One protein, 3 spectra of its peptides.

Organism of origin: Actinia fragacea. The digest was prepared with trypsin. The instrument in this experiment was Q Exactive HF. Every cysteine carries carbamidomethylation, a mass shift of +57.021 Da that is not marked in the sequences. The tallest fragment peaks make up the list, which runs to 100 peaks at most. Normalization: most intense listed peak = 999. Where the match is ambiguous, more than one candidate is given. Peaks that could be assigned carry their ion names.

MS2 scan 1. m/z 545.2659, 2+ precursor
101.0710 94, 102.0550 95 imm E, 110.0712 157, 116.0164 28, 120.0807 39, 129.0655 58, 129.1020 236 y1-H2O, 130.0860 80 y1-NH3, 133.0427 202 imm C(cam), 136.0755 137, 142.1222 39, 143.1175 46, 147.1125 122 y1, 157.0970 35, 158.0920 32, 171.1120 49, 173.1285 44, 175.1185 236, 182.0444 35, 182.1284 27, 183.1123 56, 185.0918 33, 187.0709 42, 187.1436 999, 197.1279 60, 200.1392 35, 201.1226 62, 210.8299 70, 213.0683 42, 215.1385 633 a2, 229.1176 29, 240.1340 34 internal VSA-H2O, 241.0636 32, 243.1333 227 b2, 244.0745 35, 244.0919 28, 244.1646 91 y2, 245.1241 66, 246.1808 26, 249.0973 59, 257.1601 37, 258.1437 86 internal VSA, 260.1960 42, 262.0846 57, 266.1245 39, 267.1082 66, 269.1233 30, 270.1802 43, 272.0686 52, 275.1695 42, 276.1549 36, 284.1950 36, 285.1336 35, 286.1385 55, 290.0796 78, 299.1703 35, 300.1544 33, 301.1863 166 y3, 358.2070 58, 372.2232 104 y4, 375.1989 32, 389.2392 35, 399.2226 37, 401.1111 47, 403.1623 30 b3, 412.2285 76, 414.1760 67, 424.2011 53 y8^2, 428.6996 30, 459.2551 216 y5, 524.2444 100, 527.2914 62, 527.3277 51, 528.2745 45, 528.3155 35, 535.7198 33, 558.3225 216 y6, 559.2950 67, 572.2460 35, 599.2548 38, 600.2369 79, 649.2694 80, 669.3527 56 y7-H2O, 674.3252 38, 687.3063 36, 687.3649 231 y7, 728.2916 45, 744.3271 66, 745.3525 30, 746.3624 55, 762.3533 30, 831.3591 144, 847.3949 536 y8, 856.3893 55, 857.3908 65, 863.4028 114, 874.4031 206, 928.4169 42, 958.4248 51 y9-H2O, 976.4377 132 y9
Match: LECEVSAGPK
Reliability: 0.99

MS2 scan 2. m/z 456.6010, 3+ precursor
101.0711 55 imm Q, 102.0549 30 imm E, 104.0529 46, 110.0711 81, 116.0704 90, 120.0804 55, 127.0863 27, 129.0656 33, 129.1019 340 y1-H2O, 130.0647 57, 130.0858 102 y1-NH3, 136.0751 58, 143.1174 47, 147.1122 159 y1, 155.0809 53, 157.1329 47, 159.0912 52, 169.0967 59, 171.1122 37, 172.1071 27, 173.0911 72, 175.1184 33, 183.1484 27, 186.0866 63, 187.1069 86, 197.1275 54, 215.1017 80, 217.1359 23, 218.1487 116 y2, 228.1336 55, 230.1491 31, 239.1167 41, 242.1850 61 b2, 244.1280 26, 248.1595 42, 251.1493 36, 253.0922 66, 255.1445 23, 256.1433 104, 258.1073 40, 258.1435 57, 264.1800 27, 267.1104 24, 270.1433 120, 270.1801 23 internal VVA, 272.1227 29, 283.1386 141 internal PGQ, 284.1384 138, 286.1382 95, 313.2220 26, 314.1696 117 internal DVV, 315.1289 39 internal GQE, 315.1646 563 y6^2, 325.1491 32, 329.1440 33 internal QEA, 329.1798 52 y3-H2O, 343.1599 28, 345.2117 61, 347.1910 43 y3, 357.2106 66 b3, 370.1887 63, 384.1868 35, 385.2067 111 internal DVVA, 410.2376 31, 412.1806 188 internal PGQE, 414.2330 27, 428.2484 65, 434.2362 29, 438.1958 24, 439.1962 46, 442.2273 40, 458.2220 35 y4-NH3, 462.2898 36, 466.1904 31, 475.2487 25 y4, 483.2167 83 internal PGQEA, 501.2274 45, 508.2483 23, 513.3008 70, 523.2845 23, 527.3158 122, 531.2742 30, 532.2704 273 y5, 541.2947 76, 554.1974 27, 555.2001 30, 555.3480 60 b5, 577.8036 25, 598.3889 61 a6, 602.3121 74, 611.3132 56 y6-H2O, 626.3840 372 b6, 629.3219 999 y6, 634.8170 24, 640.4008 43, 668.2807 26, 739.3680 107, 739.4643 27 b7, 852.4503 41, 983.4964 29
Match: LKDVVAIPGQEAK
Reliability: 0.99

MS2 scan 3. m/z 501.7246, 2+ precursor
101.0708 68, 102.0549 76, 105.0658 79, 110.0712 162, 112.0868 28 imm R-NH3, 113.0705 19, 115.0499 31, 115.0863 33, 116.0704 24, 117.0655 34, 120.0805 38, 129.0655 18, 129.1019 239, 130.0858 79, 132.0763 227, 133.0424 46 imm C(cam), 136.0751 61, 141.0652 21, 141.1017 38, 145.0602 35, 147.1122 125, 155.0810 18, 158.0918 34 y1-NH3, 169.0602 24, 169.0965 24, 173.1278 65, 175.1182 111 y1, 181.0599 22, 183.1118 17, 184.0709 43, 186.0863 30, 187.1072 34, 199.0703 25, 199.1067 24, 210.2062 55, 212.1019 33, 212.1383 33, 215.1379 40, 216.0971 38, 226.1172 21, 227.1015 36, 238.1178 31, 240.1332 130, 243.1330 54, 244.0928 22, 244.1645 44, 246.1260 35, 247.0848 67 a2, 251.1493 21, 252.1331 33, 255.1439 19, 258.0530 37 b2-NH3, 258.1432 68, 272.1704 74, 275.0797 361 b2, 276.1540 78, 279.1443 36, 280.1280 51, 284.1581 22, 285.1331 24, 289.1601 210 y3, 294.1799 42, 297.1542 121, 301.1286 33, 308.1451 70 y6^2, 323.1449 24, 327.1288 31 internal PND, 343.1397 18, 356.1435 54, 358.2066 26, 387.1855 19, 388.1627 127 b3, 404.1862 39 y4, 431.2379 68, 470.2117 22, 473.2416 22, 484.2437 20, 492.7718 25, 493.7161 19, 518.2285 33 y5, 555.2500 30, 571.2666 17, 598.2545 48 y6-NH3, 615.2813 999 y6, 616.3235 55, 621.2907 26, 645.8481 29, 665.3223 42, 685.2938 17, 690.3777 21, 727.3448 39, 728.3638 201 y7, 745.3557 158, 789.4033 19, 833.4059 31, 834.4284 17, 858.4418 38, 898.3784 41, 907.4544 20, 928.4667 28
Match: NCIPNDGGR
Reliability: 0.99

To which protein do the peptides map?
Titin-like isoform X3 (LOC116288075, A0A6P8HDK5, Actinia tenebrosa).